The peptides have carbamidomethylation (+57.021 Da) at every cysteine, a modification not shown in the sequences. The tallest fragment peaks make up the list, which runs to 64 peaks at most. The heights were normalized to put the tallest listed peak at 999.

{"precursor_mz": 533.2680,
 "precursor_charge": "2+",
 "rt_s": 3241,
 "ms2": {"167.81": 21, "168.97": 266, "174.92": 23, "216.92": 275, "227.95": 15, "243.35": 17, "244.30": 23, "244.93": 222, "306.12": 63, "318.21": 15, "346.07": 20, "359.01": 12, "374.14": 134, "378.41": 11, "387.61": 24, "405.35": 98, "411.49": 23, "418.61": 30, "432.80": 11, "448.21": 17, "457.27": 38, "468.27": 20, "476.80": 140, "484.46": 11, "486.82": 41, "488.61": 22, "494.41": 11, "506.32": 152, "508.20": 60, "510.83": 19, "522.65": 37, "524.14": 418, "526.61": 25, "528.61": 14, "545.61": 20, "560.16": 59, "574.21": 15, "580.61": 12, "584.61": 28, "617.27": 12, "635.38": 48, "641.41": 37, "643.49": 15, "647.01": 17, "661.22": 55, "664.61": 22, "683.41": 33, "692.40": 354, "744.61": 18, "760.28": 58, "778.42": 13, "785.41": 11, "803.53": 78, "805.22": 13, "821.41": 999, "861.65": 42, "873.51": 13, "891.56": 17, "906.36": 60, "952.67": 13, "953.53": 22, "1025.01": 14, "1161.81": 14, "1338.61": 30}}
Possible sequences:
1. IMEGETVMR, 99%
Modifications: none; Chemical formula: C43H76N12O15S2; Calculated mass: 1064.4995 Da; Error: +20.6 ppm; From protein: Cyclic nucleotide-binding domain-containing protein (dnm_094140, A0A975GTT1); Taxon: Desulfonema magnum; Measured neutral mass: 1064.521 Da
Fragment ions: y1+ (174.92) | a2+ (216.92) | b2+ (244.93) | y2+ (306.12) | b3+ (374.14) | y3+ (405.35) | y7++ (411.49) | y8++ (476.80) | y4+ (506.32) | parent-H2O++ (524.14) | b5+ (560.16) | y5+ (635.38) | b6+ (661.22) | y6+ (692.40) | b7+ (760.28) | y7-H2O+ (803.53) | y7+ (821.41)

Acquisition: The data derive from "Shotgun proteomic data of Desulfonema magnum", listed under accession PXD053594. Species of origin: Desulfonema magnum str. Montpellier. The study asks how the sulfate-reducing Desulfobacteraceae family achieves its broad substrate range, using proteogenomics of six representative species grown on many substrates. This dataset holds shotgun proteomes of Desulfonema magnum cells grown with different single organic substrates (aliphatic acids and aromatic compounds), one run per substrate here. Peptides were generated by digestion with trypsin. The instrument was Bruker Daltonics amaZon series. Expect fragment mass errors of up to 0.5 m/z.